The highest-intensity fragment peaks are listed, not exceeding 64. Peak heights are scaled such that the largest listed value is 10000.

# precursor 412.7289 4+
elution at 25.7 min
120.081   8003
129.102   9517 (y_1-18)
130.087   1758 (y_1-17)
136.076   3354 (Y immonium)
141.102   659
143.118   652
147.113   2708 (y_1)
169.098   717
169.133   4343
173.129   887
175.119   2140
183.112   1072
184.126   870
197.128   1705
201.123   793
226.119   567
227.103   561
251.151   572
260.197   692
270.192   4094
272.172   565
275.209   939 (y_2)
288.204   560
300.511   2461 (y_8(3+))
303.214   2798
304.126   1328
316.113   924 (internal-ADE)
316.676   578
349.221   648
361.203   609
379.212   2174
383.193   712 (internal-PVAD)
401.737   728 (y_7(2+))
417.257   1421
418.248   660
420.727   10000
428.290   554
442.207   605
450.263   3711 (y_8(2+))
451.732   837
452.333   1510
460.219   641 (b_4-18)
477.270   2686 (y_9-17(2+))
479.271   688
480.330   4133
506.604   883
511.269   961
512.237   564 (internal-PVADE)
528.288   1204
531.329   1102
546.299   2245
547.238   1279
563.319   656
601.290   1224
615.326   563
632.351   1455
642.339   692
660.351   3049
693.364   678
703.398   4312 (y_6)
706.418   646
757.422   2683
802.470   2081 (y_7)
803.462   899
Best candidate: EGKYSLAPVADELKK (confidence 90%)
Chemical formula: C74H122N18O24; Precursor mass error: -0.9 ppm; Intensity explained: 32%; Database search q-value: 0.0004

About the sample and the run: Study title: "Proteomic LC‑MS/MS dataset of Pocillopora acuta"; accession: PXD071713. Sample origin: Pocillopora acuta. Recorded for this sample: material: whole larvae (pool of 10); time: planula larva. Enzyme used for proteolysis: trypsin. The instrument was Q Exactive HF, and the fragmentation method was HCD.